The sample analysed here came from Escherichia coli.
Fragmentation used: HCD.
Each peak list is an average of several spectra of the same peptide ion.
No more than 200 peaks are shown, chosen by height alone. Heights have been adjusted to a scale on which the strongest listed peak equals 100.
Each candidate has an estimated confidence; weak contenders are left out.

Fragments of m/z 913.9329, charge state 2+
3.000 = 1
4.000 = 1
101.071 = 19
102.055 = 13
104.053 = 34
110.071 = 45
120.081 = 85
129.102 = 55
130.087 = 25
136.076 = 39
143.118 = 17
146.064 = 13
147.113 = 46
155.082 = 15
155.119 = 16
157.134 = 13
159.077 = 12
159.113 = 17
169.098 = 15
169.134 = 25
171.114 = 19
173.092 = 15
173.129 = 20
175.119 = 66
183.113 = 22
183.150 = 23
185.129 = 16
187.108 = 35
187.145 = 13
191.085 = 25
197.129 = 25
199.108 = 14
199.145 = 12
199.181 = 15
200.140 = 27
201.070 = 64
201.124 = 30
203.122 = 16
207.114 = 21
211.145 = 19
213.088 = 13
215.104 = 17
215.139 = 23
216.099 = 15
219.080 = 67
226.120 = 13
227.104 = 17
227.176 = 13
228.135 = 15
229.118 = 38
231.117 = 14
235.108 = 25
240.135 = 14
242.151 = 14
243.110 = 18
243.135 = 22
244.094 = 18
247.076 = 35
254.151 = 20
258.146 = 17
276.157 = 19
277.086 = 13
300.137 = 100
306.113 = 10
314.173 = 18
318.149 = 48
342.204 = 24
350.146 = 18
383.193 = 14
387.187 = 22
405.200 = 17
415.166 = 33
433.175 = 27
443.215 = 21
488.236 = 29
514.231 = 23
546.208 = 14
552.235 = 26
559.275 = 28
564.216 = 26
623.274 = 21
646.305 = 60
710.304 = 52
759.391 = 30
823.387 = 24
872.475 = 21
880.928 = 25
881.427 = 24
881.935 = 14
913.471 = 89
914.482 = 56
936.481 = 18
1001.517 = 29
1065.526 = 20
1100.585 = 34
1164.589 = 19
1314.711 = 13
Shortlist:
  MSVMDVVELISAM(ox)EEK (99%)
Molecular formula: C76H131N17O28S3; Theoretical neutral mass: 1825.8512 Da; Matched intensity: 45%; Protein's organism: Escherichia coli
Ions assigned:
300.137 b3-H2O
219.080 b2
201.070 b2-H2O
646.305 y6-CH4SO
129.102 y1-H2O
710.304 y6
318.149 b3
147.113 y1
1100.585 y10-CH4SO
104.053 immonium M
759.391 y7-CH4SO
488.236 y4-CH4SO
1001.517 y9-CH4SO
559.275 y5-CH4SO
433.175 int(SVMD)
564.216 b5
552.235 y4
130.087 y1-NH3
191.085 a2
823.387 y7
342.204 int(VEL)
387.187 y3-H2O
623.274 y5
443.215 int(DVVE)
872.475 y8-CH4SO
1065.526 y9
276.157 y2
1164.589 y10
936.481 y8
314.173 int(DVV)
258.146 y2-H2O
405.200 y3
546.208 b5-H2O
881.935 p-CH4SO²⁺
102.055 immonium E
306.113 int(SAM(ox))